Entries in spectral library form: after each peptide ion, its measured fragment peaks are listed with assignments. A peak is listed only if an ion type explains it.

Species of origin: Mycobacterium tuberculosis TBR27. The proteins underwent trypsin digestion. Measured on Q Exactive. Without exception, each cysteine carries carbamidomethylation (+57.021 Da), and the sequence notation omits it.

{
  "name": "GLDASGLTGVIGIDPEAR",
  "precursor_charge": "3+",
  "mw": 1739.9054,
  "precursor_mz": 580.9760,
  "msms": [[143.118, 33, "a2"], [159.076, 4, "int(AS)"], [171.113, 17, "b2"], [175.119, 7, "y1"], [215.139, 2, "int(LT)"], [227.102, 2, "int(PE)"], [229.119, 2, "int(LD)"], [236.629, 6, "y4^2"], [246.156, 23, "y2"], [258.145, 3, "a3"], [272.161, 2, "int(GLT)"], [286.140, 12, "b3"], [329.181, 3, "a4"], [357.179, 2, "b4"], [375.196, 3, "y3"], [399.223, 2, "int(IGID)"], [416.212, 3, "a5"], [426.200, 2, "b5-H2O"], [444.208, 4, "b5"], [455.225, 6, "y4-NH3"], [472.251, 100, "y4"], [570.253, 2, "y5-NH3"], [586.315, 2, "a7"], [587.277, 17, "y5"], [596.303, 2, "b7-H2O"], [614.311, 2, "b7"], [683.336, 3, "y6-NH3"], [700.354, 7, "y6"], [740.355, 2, "y7-NH3"], [754.370, 5, "b9-H2O"], [757.383, 43, "y7"], [772.379, 4, "b9"], [853.442, 5, "b10-H2O"], [870.466, 17, "y8"], [1026.563, 4, "y10"], [1127.611, 3, "y11"]]
}
Confidence: very strong, 99%

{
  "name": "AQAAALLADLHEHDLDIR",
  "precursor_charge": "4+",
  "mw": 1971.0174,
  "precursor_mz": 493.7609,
  "msms": [[143.082, 13, "int(AA)"], [157.134, 10, "int(AL-CO)"], [175.119, 11, "y1"], [183.077, 18, "b2-NH3"], [185.128, 6, "int(AL)"], [199.181, 6, "int(LL-CO)"], [200.103, 24, "b2"], [214.119, 17, "int(AAA)"], [227.175, 2, "int(LL)"], [251.151, 4, "int(LH)"], [254.114, 4, "b3-NH3"], [256.165, 6, "int(AAL)"], [267.109, 5, "int(HE)"], [271.140, 5, "b3"], [271.176, 3, "y2-NH3"], [288.203, 100, "y2"], [300.156, 6, "int(LAD)"], [324.165, 1, "b4-H2O"], [325.150, 13, "b4-NH3"], [327.202, 7, "int(AAAL)"], [366.176, 2, "int(DLH)"], [396.190, 2, "b5-NH3"], [403.230, 2, "y3"], [413.211, 2, "b5"], [437.215, 4, "int(ADLH)"], [481.205, 4, "int(HDLD)"], [516.314, 9, "y4"], [517.755, 9, "y8^2"], [574.295, 10, "y9^2"], [631.343, 6, "y5"], [631.808, 5, "y10^2"], [632.304, 5, "y10^2 M+1"], [667.329, 21, "y11^2"], [723.872, 14, "y12^2"], [768.400, 16, "y6"], [780.405, 3, "y13^2"], [780.912, 4, "y13^2 M+1"], [897.442, 17, "y7"], [1034.508, 8, "y8"]]
}
Confidence: very strong, 99%

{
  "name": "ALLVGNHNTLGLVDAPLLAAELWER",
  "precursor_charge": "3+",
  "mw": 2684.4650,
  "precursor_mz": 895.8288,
  "msms": [[157.133, 17, "a2"], [175.119, 16, "y1"], [183.149, 26, "int(PL-CO)"], [185.128, 17, "b2"], [211.143, 15, "int(PL)"], [298.211, 21, "b3"], [490.241, 33, "y3"], [545.800, 19, "b11^2"], [732.373, 23, "y5"], [803.407, 92, "y6"], [804.401, 26, "y6 M+1"], [874.441, 88, "y7"], [987.528, 58, "y8"], [1090.614, 26, "b11"], [1197.672, 100, "y10"], [1203.686, 27, "b12"], [1383.737, 24, "y12"]]
}
Confidence: very strong, 99%

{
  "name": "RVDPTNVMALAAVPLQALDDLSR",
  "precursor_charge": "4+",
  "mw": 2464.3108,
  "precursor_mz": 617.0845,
  "msms": [[175.119, 16, "y1"], [183.150, 21, "int(PL-CO)"], [185.128, 14, "int(AL)"], [211.145, 18, "int(PL)"], [256.166, 24, "int(ALA)"], [327.202, 13, "int(ALAA)"], [339.199, 35, "int(PLQ)"], [371.205, 20, "b3"], [375.235, 22, "y3"], [391.713, 17, "b7^2"], [457.232, 17, "b8^2"], [490.263, 20, "y4"], [549.290, 22, "b10^2"], [564.308, 52, "y10^2"], [605.288, 62, "y5"], [683.346, 100, "b6"], [718.373, 52, "y6"], [754.423, 18, "a7"], [782.416, 79, "b7"], [789.408, 77, "y7"], [917.475, 53, "y8"], [984.494, 54, "b9"]]
}
Confidence: very strong, 99%